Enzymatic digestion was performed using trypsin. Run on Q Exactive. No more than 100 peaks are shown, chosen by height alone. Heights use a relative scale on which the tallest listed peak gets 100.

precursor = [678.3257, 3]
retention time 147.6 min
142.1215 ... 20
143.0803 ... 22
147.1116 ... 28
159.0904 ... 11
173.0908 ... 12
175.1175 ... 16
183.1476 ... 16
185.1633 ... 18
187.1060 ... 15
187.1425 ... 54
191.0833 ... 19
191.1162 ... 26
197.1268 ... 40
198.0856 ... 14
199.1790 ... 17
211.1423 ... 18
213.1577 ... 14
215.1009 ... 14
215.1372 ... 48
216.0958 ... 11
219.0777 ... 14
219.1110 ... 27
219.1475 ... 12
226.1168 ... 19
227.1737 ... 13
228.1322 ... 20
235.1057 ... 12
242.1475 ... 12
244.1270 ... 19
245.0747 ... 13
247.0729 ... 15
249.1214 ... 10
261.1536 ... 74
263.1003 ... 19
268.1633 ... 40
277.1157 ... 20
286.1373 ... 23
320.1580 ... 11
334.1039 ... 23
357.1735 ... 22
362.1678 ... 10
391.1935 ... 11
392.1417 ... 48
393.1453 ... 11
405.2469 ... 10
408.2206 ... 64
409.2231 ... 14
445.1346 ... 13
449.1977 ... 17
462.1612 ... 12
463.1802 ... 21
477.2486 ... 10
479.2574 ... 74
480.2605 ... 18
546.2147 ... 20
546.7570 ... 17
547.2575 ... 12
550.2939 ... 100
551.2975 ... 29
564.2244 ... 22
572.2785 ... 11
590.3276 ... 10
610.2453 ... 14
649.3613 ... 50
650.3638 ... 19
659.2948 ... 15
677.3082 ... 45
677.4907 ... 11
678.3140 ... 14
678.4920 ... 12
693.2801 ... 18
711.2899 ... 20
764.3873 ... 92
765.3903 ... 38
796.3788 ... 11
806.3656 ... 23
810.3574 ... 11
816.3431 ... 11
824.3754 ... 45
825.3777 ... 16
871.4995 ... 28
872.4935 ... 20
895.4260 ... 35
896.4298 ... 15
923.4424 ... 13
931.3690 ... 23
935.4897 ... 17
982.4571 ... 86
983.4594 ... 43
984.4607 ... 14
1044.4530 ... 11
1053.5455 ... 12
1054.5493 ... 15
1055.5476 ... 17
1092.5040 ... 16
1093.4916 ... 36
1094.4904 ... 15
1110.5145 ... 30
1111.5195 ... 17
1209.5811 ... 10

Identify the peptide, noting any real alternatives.
ITAFEDFVQSMDVAAFNK [99%]

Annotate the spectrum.
550.2939 (y5); 764.3873 (y7); 982.4571 (y9); 261.1536 (y2); 479.2574 (y4); 408.2206 (y3); 187.1425 (a2); 649.3613 (y6); 392.1417 (internal FED); 215.1372 (b2); 824.3754 (b7); 983.4594 (y9 isotope); 268.1633 (b3-H2O); 197.1268 (b2-H2O); 765.3903 (y7 isotope); 1093.4916 (y10-NH3); 895.4260 (y8); 1110.5145 (y10); 551.2975 (y5 isotope); 147.1116 (y1); 219.1110 (internal AF); 191.1162 (internal AF-CO); 334.1039 (internal SMD); 286.1373 (internal DVA); 806.3656 (b7-H2O); 357.1735 (internal DVAA); 143.0803 (internal AA); 463.1802 (internal AFED); 228.1322 (internal VQ); 277.1157 (internal FE); 244.1270 (y2-NH3); 191.0833 (internal SM-CO); 263.1003 (internal DF); 650.3638 (y6 isotope); 480.2605 (y4 isotope); 546.7570 (y10-H2O++); 1111.5195 (y10 isotope); 449.1977 (internal TAFE); 825.3777 (b7 isotope); 1092.5040 (y10-H2O); 896.4298 (y8 isotope); 187.1060 (internal DV-CO); 247.0729 (internal MD); 1094.4904 (y10-NH3 isotope); 659.2948 (b6-H2O); 409.2231 (y3 isotope); 198.0856 (internal QS-H2O); 219.0777 (internal SM); 984.4607 (y9 2nd isotope); 215.1009 (internal DV); 923.4424 (b8); 245.0747 (internal ED); 173.0908 (internal TA); 242.1475 (internal VAA); 462.1612 (internal QSMD); 547.2575 (y10-H2O++ isotope); 235.1057 (internal DF-CO); 320.1580 (internal TAF); 216.0958 (internal QS); 393.1453 (internal FED isotope); 796.3788 (a7); 391.1935 (y3-NH3); 362.1678 (internal DFV); 1209.5811 (y11); 249.1214 (internal FE-CO)

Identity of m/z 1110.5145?
m/z 1110.5145 = y10; the last 10 residues (QSMDVAAFNK), charge 1+.

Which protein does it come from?
Elongation factor 1-beta (EEF1B2, A0A671YXD7), residues 209 to 226.

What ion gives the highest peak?
m/z 550.2939 is labelled y5, which refers to the last 5 residues (AAFNK), charge 1+.